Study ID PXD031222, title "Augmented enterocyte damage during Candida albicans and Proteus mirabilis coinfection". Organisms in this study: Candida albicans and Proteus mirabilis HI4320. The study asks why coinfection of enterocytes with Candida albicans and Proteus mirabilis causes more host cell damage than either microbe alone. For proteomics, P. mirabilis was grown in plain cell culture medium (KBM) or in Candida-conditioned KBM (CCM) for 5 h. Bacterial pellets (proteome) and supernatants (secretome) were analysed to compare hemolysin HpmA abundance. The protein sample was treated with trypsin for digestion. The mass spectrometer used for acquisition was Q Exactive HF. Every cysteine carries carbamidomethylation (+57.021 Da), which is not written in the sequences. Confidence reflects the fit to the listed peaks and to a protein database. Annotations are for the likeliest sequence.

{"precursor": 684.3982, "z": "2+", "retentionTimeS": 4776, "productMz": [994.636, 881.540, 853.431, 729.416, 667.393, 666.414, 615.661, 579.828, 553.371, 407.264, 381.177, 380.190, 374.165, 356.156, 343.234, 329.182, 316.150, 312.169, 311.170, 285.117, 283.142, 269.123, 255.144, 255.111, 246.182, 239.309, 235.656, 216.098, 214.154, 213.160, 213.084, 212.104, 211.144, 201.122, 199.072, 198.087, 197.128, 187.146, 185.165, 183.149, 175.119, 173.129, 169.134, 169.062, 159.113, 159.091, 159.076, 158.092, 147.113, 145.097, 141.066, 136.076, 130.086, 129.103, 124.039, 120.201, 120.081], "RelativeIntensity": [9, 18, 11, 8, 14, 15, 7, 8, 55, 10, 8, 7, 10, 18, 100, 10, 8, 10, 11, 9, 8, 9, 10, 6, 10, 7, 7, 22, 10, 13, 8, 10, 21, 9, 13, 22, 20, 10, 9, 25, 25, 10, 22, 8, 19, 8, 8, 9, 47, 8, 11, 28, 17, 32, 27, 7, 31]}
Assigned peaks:
129.103: y_1-H2O
130.086: y_1-NH3
141.066: b_2-H2O
147.113: y_1
159.076: b_2
246.182: y_2
269.123: b_3-H2O
311.170: int. QSI-H2O
329.182: int. QSI
343.234: y_3
356.156: b_4-H2O
374.165: b_4
407.264: int. PLPV
553.371: y_5
881.540: y_8
994.636: y_9
Plausible peptides:
- ASQSINTLPLPVK (firm)
Mass error: -0.1 ppm | Intensity explained: 41% | Cleavages seen: 7 of 12 | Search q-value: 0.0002 | Protein: Ribosomal RNA small subunit methyltransferase E (PMI0341, B4EUS3) | Species: Proteus mirabilis | Neutral mass: 1366.782 Da | Order taken from the database: A1-S2, Q3-S4, N6-L8, P9-L10